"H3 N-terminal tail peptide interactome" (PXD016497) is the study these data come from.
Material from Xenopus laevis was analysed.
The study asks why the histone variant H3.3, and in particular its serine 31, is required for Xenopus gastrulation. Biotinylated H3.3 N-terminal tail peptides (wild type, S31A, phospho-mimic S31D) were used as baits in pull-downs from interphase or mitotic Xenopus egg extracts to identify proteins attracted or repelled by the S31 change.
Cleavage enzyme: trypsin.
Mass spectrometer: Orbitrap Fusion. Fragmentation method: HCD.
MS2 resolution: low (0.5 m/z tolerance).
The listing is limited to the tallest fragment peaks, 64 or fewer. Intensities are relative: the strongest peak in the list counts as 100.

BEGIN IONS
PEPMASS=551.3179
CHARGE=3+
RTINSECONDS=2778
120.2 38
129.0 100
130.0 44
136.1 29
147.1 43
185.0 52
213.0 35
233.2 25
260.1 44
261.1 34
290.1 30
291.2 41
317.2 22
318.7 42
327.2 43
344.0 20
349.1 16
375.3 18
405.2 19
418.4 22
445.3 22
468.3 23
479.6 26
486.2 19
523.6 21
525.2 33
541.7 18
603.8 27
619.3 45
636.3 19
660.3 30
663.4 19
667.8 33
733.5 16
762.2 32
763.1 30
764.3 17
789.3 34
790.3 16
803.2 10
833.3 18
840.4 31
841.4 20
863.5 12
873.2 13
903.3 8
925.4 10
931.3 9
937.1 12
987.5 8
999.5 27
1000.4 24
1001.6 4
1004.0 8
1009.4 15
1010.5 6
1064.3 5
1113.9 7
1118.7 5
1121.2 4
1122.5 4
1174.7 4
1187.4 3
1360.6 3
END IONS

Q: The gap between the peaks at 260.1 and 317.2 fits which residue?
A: It works out to 57.1, which fits glycine (G) (residue mass 57.0).

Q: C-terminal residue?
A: K = lysine.

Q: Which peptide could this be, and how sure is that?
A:
1. KGPRVDPLETELGIK - 99%

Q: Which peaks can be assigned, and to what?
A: 129.0 is y1-H2O, 260.1 is y2, 327.2 is b6(2+), 147.1 is y1, 789.3 is y7, 762.2 is y14(2+), 660.3 is y6, 999.5 is y9, 317.2 is y3, 636.3 is b6-NH3, 790.3 is y7 13C, 863.5 is b8

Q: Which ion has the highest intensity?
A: Peak at m/z 129.0, assigned y1-H2O: the last residue (K), charge 1+ after loss of water.